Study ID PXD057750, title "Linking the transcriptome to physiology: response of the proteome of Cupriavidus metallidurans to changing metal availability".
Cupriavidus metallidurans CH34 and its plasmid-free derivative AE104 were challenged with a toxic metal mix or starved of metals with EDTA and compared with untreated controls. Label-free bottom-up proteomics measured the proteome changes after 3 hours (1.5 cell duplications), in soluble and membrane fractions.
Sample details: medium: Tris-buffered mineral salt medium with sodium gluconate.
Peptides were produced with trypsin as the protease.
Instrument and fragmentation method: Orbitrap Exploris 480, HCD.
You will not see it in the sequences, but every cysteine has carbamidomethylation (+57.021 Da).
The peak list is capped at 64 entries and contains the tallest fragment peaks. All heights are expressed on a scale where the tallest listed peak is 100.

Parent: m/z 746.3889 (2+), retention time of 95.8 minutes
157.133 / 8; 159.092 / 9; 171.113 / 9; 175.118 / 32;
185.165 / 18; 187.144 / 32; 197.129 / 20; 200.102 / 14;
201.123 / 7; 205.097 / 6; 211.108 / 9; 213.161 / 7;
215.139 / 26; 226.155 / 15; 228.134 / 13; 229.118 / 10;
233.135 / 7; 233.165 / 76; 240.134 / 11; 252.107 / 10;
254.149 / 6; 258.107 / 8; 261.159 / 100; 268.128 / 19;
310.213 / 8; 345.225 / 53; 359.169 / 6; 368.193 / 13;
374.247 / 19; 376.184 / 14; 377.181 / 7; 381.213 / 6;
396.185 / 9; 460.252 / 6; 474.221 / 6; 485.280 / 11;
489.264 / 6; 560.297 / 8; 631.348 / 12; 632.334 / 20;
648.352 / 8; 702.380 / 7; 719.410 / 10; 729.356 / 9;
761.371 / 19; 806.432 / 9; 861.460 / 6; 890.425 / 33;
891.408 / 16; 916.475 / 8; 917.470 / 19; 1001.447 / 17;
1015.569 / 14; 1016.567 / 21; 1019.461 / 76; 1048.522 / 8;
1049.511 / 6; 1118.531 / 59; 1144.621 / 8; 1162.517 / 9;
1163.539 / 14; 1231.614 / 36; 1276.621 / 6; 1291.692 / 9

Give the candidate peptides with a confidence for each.
FLLVEEETADGLR - 99%

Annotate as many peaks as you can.
y1+ at 175.12, y3+ at 345.23, y4+ at 460.25, y6+ at 632.33, y7+ at 761.37, y8+ at 890.43, y9+ at 1019.46, y10+ at 1118.53, y11+ at 1231.61, b2+ at 261.16, b3+ at 374.25, y9-H2O+ at 1001.45, a2+ at 233.17, int(GL) at 171.11, int(LV-CO) at 185.17, int(VE-CO) at 201.12, int(VE-H2O) at 211.11, int(LV) at 213.16, int(VE) at 229.12